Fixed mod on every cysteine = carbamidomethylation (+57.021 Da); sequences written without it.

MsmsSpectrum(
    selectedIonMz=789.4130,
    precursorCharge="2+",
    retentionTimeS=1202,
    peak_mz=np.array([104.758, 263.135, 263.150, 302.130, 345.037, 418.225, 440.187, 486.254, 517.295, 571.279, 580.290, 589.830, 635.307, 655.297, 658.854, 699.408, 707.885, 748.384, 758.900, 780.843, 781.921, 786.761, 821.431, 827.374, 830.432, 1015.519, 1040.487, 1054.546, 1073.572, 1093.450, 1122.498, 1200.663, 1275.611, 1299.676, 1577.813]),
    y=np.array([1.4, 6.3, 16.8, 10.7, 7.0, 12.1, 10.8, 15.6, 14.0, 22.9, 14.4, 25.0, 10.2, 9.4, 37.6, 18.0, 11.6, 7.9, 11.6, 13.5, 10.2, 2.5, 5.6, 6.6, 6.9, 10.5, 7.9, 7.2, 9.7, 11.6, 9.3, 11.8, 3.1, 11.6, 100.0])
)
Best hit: YVN[Deamidated]KEIQNAVN[Deamidated]GVK
Certainty: 99%
Other candidates: none
Formula: C69H112N18O24
Mass error: +1.1 ppm
Share of listed intensity explained: 39%
Cleavages seen: 8 of 13
Neutral mass: 1576.811 Da
Order taken from the database: K4-E5, Q7-A9, G12-K14
Explained peaks: 418.225 [y4]; 517.295 [y5]; 830.432 [y8]; 1200.663 [y11]; 707.885 [y13++]; 263.135 [b2]; 635.307 [b5]; 748.384 [b6]; 1275.611 [b11]; 1054.546 [y10-H2O]; 1577.813 [p]

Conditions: Cleaved with trypsin. The mass spectrometer used for acquisition was Q Exactive.